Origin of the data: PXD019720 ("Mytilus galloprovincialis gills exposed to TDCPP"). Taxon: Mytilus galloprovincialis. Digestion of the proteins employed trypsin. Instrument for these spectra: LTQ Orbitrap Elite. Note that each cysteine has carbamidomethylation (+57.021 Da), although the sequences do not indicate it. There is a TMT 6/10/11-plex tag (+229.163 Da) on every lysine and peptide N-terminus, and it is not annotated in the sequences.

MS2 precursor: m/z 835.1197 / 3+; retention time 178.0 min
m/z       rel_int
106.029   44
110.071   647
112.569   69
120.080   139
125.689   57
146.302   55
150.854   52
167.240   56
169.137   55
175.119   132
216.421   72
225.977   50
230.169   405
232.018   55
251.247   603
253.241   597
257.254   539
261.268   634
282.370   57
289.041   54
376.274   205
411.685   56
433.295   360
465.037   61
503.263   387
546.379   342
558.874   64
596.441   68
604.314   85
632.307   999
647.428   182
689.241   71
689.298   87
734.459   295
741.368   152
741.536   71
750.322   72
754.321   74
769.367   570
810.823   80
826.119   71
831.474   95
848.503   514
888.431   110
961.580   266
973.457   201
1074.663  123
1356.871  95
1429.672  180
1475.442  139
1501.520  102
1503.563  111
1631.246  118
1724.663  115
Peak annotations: 376.274 (y1 +K) | 433.295 (y2 +G) | 546.379 (y3 +L) | 647.428 (y4 +T) | 734.459 (y5 +S) | 848.503 (y6 +N) | 961.580 (y7 +I) | 1074.663 (y8 +I) | 503.263 (b3 +GTD) | 632.307 (b4 +E) | 769.367 (b5 +H) | 973.457 (b7 +FG) | 1429.672 (b11) | 831.474 (y6-NH3) | 604.314 (a4) | 741.368 (a5) | 110.071 (imm H) | 120.080 (imm F) | 230.169 (cleaved tag)
Candidate sequences: {"GTDEHFGLEVDIINSTLGK": 0.99}
Elemental formula: C105[13C]8H181N25[15N]2O36
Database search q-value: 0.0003
From protein: Glycine C-acetyltransferase (MGAL_10B034623, A0A8B6GJF2)
Taxon: Mytilus galloprovincialis
Observed mass: 2502.337 Da
Order taken from the database: G1-D3, F6-G7, L8-D11